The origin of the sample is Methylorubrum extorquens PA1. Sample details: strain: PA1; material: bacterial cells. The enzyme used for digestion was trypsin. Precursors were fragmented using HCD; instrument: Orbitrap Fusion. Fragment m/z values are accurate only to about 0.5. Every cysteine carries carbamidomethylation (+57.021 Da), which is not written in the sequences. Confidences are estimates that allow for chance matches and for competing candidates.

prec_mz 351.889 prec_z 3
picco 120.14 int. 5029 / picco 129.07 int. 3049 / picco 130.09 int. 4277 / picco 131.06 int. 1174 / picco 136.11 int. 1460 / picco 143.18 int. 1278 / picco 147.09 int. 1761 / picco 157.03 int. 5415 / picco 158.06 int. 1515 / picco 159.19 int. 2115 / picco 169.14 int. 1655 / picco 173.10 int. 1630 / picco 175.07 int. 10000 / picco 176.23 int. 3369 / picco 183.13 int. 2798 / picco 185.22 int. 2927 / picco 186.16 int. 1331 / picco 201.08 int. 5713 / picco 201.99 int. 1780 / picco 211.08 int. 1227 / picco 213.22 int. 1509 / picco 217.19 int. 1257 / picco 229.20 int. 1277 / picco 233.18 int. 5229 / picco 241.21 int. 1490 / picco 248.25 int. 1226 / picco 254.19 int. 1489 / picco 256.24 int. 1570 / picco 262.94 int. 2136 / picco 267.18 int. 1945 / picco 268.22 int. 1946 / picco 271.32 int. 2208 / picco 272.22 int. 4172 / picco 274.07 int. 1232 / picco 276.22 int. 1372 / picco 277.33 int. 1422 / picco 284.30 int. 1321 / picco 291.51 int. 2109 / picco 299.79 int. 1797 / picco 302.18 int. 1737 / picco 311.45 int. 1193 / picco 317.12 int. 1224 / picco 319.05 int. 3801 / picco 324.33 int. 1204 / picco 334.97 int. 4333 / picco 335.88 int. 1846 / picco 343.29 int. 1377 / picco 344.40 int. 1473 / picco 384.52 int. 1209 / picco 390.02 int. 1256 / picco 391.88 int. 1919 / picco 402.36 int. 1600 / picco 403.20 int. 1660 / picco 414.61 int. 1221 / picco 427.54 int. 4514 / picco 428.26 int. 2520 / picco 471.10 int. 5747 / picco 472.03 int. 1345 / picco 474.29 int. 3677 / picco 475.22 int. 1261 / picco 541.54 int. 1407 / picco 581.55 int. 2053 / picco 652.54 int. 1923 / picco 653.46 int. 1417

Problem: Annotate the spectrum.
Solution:
175.07 y(1)+
299.79 y(5)++
334.97 y(6)++
391.88 y(7)++
427.54 y(8)++
471.10 y(9)++
201.08 b(2)+
272.22 b(3)+
157.03 y(1)-H2O+
183.13 b(2)-H2O+
173.10 a(2)+

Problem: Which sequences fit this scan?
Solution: LSAIAGPLRR - confident

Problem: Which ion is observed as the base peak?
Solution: The peak at m/z 175.07 comes from y(1)+, that is, the last residue (R), charge 1+.